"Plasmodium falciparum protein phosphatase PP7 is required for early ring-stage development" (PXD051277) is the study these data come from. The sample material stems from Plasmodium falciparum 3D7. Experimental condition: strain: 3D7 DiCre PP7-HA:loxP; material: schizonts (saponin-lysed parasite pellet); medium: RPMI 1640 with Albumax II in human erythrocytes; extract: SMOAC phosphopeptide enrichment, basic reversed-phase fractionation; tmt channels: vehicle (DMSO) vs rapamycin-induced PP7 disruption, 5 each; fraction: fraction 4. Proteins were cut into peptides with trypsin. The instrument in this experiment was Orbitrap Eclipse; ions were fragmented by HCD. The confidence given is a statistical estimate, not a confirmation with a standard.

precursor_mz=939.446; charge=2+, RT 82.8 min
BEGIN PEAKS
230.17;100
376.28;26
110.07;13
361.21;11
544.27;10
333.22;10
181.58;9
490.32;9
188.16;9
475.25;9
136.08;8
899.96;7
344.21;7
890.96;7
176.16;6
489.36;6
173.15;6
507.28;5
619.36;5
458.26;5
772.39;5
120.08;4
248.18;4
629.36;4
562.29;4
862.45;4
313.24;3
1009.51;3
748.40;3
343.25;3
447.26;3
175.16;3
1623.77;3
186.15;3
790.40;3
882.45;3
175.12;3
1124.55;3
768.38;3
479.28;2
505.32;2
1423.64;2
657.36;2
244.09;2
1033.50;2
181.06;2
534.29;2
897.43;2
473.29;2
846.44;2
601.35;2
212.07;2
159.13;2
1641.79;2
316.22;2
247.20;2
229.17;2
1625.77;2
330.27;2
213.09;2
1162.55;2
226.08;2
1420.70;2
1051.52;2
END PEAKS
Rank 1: (+229.16)-MNS(+79.97)INFNEENK(+229.16)
Reliability: 99%
Other candidates: none in contention
PTMs: a TMT 6/10/11-plex tag on the N-terminus, phosphorylation on S3 and a TMT 6/10/11-plex tag on K11 | Chemical formula: C71[13C]8H127N18[15N]2O28PS | Intensity explained: 55% | Backbone bonds with an ion: 9 of 10 | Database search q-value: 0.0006 | From protein: histone acetyltransferase (PF3D7_0823300, Q8IB67) | Precursor neutral mass: 1876.877 Da | Stretches of unproven order: S3-I4
Fragment matches:
BEGIN PEAKS
230.17;100 (intact tag)
376.28;26 (y1)
110.07;13 (none)
361.21;11 (b1)
544.27;10 (b3-H3PO4)
333.22;10 (a1)
181.58;9 (none)
490.32;9 (y2)
188.16;9 (none)
475.25;9 (b2)
136.08;8 (none)
899.96;7 (none)
344.21;7 (none)
890.96;7 (none)
176.16;6 (none)
489.36;6 (none)
173.15;6 (none)
507.28;5 (none)
619.36;5 (y3)
458.26;5 (none)
772.39;5 (none)
120.08;4 (imm F)
248.18;4 (none)
629.36;4 (none)
562.29;4 (y7^2)
862.45;4 (y5)
313.24;3 (none)
1009.51;3 (y6)
748.40;3 (y4)
343.25;3 (none)
447.26;3 (a2)
175.16;3 (none)
1623.77;3 (none)
186.15;3 (none)
790.40;3 (none)
882.45;3 (none)
175.12;3 (none)
1124.55;3 (none)
768.38;3 (none)
479.28;2 (none)
505.32;2 (none)
1423.64;2 (none)
657.36;2 (b4-H3PO4)
244.09;2 (none)
1033.50;2 (none)
181.06;2 (none)
534.29;2 (none)
897.43;2 (none)
473.29;2 (y2-NH3)
846.44;2 (none)
601.35;2 (y3-H2O)
212.07;2 (none)
159.13;2 (none)
1641.79;2 (none)
316.22;2 (none)
247.20;2 (none)
229.17;2 (none)
1625.77;2 (none)
330.27;2 (none)
213.09;2 (none)
1162.55;2 (none)
226.08;2 (none)
1420.70;2 (none)
1051.52;2 (none)
END PEAKS